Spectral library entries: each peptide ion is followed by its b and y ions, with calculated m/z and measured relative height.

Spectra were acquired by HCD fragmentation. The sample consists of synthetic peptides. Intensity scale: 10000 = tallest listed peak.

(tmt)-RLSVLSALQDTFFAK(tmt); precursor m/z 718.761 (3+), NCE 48
193.639 / 400 (b1^2); 250.181 / 100 (b2^2); 293.697 / 1400 (b3^2); 343.232 / 1400 (b4^2); 376.276 / 8599 (y1); 386.271 / 2900 (b1); 399.774 / 3000 (b5^2); 443.290 / 7998 (b6^2);
447.313 / 10000 (y2); 478.808 / 4399 (b7^2); 499.355 / 300 (b2); 535.350 / 1000 (b8^2); 586.387 / 800 (b3); 594.381 / 4900 (y3); 599.379 / 800 (b9^2); 656.893 / 1700 (b10^2);
685.456 / 1300 (b4); 741.450 / 1400 (y4); 798.540 / 800 (b5); 842.497 / 800 (y5); 885.572 / 1899 (b6); 956.609 / 1899 (b7); 1069.693 / 500 (b8); 1312.779 / 300 (b10)

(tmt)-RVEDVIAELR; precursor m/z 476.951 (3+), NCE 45
175.119 / 5000 (y1); 193.639 / 1400 (b1^2); 288.203 / 5098 (y2); 307.695 / 2200 (b3^2); 365.208 / 10000 (b4^2); 386.271 / 400 (b1); 414.742 / 1801 (b5^2); 417.246 / 500 (y3);
471.285 / 1100 (b6^2); 488.283 / 2400 (y4); 506.803 / 400 (b7^2); 601.367 / 1200 (y5); 614.382 / 400 (b3); 700.435 / 800 (y6); 729.409 / 3000 (b4); 815.462 / 300 (y7);
828.478 / 1200 (b5); 941.562 / 300 (b6); 944.505 / 200 (y8); 1043.573 / 200 (y9)

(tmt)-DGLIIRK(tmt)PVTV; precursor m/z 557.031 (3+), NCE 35
118.086 / 845 (y1); 219.134 / 4226 (y2); 345.197 / 5068 (b1); 402.219 / 1691 (b2); 415.255 / 2394 (y4); 449.290 / 4084 (b6^2); 464.811 / 563 (y6^2); 515.303 / 8169 (b3);
521.353 / 986 (y7^2); 577.895 / 563 (y8^2); 627.919 / 563 (b7^2); 628.387 / 7183 (b4); 634.437 / 1127 (y9^2); 662.948 / 10000 (y10^2); 676.445 / 563 (b8^2); 725.979 / 563 (b9^2);
741.471 / 1267 (b5); 772.513 / 2957 (y5)

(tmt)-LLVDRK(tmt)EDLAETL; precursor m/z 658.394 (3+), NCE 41
132.102 / 5625 (y1); 233.150 / 8749 (y2); 343.254 / 9375 (b1); 413.771 / 1250 (b5^2); 456.338 / 9062 (b2); 555.407 / 4062 (b3); 652.375 / 3436 (y9^2); 656.921 / 937 (b7^2);
670.434 / 9062 (b4); 714.435 / 10000 (b8^2); 770.977 / 1875 (b9^2); 806.495 / 1250 (b10^2); 826.535 / 937 (b5); 871.017 / 2187 (b11^2)

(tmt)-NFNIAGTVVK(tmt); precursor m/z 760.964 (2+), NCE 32
344.213 / 4443 (b1); 376.276 / 10000 (y1); 475.344 / 4443 (y2); 491.282 / 3333 (b2); 574.413 / 2222 (y3); 605.324 / 7778 (b3); 675.460 / 1111 (y4); 718.409 / 5557 (b4);
732.482 / 5557 (y5); 789.446 / 4443 (b5); 803.519 / 8887 (y6); 846.467 / 2222 (b6); 916.603 / 2222 (y7); 947.515 / 2222 (b7); 1030.646 / 2222 (y8); 1046.583 / 3333 (b8);
1145.652 / 3333 (b9); 1177.714 / 2222 (y9)

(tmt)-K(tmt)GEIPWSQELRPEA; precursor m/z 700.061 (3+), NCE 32
294.218 / 400 (b1^2); 316.150 / 1300 (y3); 322.728 / 200 (b2^2); 387.250 / 10000 (b3^2); 443.792 / 5000 (b4^2); 472.251 / 300 (y4); 492.318 / 1600 (b5^2); 585.336 / 2700 (y5);
587.428 / 500 (b1); 606.804 / 1000 (y10^2); 628.874 / 700 (b7^2); 692.903 / 600 (b8^2); 714.378 / 500 (y6); 757.424 / 1500 (b9^2); 773.492 / 1700 (b3); 813.966 / 300 (b10^2);
842.437 / 500 (y7); 886.576 / 1200 (b4); 929.469 / 1700 (y8); 1115.548 / 600 (y9); 1212.601 / 1899 (y10); 1325.685 / 100 (y11)

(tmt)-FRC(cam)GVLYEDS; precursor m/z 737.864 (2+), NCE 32
106.050 / 213 (y1); 221.077 / 425 (y2); 377.239 / 425 (b1); 425.234 / 851 (b5^2); 481.776 / 1915 (b6^2); 563.307 / 2128 (b7^2); 627.829 / 3403 (b8^2); 685.342 / 10000 (b9^2);
849.460 / 851 (b5); 962.544 / 1489 (b6); 1125.608 / 638 (b7); 1254.650 / 1064 (b8)

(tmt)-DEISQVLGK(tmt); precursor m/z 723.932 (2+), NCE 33
345.197 / 5698 (b1); 376.276 / 3501 (y1); 433.297 / 10000 (y2); 474.240 / 8901 (b2); 546.381 / 7598 (y3); 587.324 / 4900 (b3); 645.450 / 3301 (y4); 674.356 / 2400 (b4);
773.508 / 1400 (y5); 802.414 / 3899 (b5); 860.540 / 4299 (y6); 901.483 / 3501 (b6); 973.624 / 1500 (y7); 1014.567 / 2200 (b7); 1071.588 / 700 (b8); 1102.667 / 1100 (y8)

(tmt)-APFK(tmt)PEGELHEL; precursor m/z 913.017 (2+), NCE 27
301.207 / 3601 (b1); 398.203 / 2000 (y3); 511.287 / 600 (y4); 545.328 / 300 (b3); 564.845 / 400 (b6^2); 657.877 / 1000 (b8^2); 697.352 / 900 (y6); 714.419 / 1899 (b9^2);
762.917 / 3301 (y11^2); 782.948 / 6401 (b10^2); 847.469 / 10000 (b11^2); 902.586 / 1801 (b4); 923.447 / 1600 (y8); 1128.682 / 800 (b6); 1314.746 / 700 (b8); 1427.830 / 700 (b9);
1524.826 / 1500 (y11)

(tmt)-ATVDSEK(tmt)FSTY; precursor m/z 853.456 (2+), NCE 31
182.081 / 100 (y1); 283.129 / 300 (y2); 301.207 / 4800 (b1); 402.255 / 3601 (b2); 501.323 / 2100 (b3); 595.345 / 4800 (b7^2); 616.350 / 10000 (b4); 668.879 / 4700 (b8^2);
703.382 / 1801 (b5); 712.395 / 4800 (b9^2); 762.919 / 3601 (b10^2); 832.425 / 2700 (b6); 874.487 / 2200 (y5); 1003.530 / 600 (y6); 1090.562 / 4600 (y7); 1205.589 / 1801 (y8);
1304.657 / 1000 (y9); 1405.705 / 1899 (y10)

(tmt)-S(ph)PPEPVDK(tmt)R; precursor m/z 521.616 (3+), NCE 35
175.119 / 1200 (y1); 266.692 / 10000 (y2^2); 324.206 / 400 (y3^2); 397.169 / 4399 (b1); 422.266 / 4199 (y5^2); 486.787 / 200 (y6^2); 532.377 / 600 (y2); 535.314 / 900 (y7^2);
583.840 / 4600 (y8^2); 694.865 / 100 (b8^2); 720.317 / 900 (b4); 843.525 / 100 (y5); 1031.465 / 400 (b7); 1069.620 / 100 (y7)

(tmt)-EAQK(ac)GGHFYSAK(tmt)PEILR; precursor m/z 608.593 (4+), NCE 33
175.119 / 1899 (y1); 359.213 / 500 (b1); 364.711 / 700 (b4^2); 393.221 / 700 (b5^2); 401.287 / 700 (y3); 421.732 / 200 (b6^2); 430.250 / 400 (b2); 490.262 / 6299 (b7^2);
528.342 / 600 (y7^2); 530.638 / 2500 (y11^3); 549.645 / 900 (y12^3); 558.308 / 1200 (b3); 563.796 / 2100 (b8^2); 571.858 / 2500 (y8^2); 602.330 / 3401 (b12^3); 625.354 / 1000 (y14^3);
627.382 / 1300 (y5); 645.327 / 600 (b9^2); 653.390 / 7798 (y9^2); 677.695 / 1801 (b14^3); 691.720 / 600 (y16^3); 715.390 / 1300 (b15^3); 726.924 / 10000 (y10^2); 728.414 / 1300 (b4);
753.084 / 1500 (b16^3); 785.435 / 800 (b5); 795.454 / 1100 (y11^2); 823.964 / 1000 (y12^2); 842.457 / 2400 (b6); 852.475 / 1801 (y13^2); 937.528 / 500 (y14^2)

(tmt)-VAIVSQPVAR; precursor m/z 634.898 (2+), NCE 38
175.119 / 10000 (y1); 246.156 / 1300 (y2); 329.239 / 9902 (b1); 345.224 / 200 (y3); 400.276 / 9302 (b2); 442.277 / 3501 (y4); 513.360 / 8398 (b3); 570.336 / 700 (y5);
612.428 / 5601 (b4); 657.368 / 3101 (y6); 699.460 / 2500 (b5); 756.436 / 3201 (y7); 827.519 / 4500 (b6); 869.520 / 2800 (y8); 924.572 / 200 (b7); 940.557 / 7900 (y9);
1023.640 / 500 (b8)

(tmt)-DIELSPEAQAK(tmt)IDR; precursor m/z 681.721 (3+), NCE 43
175.119 / 10000 (y1); 290.146 / 700 (y2); 345.197 / 10000 (b1); 380.748 / 200 (y4^2); 403.230 / 700 (y3); 416.266 / 400 (y5^2); 458.281 / 3401 (b2); 480.295 / 200 (y6^2);
515.814 / 1700 (y7^2); 587.324 / 9199 (b3); 628.862 / 1400 (y9^2); 700.408 / 3101 (b4); 728.920 / 300 (y11^2); 760.488 / 400 (y4); 787.440 / 2900 (b5); 793.441 / 200 (y12^2);
820.967 / 100 (b11^2); 831.525 / 500 (y5); 849.983 / 200 (y13^2); 935.022 / 400 (b13^2); 959.584 / 300 (y6); 1013.535 / 700 (b7); 1030.621 / 600 (y7); 1084.572 / 400 (b8);
1159.663 / 200 (y8); 1212.631 / 100 (b9); 1256.716 / 1100 (y9); 1343.748 / 500 (y10); 1456.832 / 100 (y11)